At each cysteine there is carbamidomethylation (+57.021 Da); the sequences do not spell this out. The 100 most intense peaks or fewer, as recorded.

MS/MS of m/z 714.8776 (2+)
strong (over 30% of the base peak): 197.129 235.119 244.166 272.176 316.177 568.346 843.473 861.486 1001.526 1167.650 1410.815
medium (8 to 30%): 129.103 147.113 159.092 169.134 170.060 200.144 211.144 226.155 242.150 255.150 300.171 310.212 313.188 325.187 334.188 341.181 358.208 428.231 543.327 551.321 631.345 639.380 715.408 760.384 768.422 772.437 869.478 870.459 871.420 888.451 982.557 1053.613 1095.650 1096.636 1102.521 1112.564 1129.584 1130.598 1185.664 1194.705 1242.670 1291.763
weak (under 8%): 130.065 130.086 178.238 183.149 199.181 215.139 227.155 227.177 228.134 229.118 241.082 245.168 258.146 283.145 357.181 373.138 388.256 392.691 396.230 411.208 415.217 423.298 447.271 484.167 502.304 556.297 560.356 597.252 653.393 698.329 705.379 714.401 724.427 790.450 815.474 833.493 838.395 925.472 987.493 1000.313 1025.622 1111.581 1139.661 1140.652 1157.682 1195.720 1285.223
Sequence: WLQLQEENLQK
Match confidence: 0.99
Mods: none
Molecular formula: C64H101N17O20
Intensity explained: 27%
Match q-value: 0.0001
Measured neutral mass: 1427.741 Da
Peak annotations: 129.103 y1-H2O; 130.086 y1-NH3; 147.113 y1; 159.092 immonium W; 258.146 y2-NH3; 272.176 a2; 300.171 b2; 316.177 y5++; 373.138 int. EEN; 388.256 y3; 411.208 b3-NH3; 428.231 b3; 502.304 y4; 556.297 y9-H2O++; 631.345 y5; 760.384 y6; 871.420 y7-NH3; 888.451 y7; 1001.526 y8; 1111.581 y9-H2O; 1112.564 y9-NH3; 1129.584 y9; 1242.670 y10

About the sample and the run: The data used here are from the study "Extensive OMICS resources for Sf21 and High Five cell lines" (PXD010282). The study covers Spodoptera frugiperda and Trichoplusia ni. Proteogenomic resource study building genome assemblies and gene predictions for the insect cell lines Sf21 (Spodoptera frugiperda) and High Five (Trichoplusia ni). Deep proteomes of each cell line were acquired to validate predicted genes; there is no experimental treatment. Conditions of this sample: strain: High Five; material: cells; extract: tryptic peptides, high pH reversed-phase prefractionated; method: MaxQuant Andromeda peak list, HCD FTMS. Digest: trypsin. Fragment m/z values are singly charged equivalents where a charge could be assigned, and as recorded otherwise.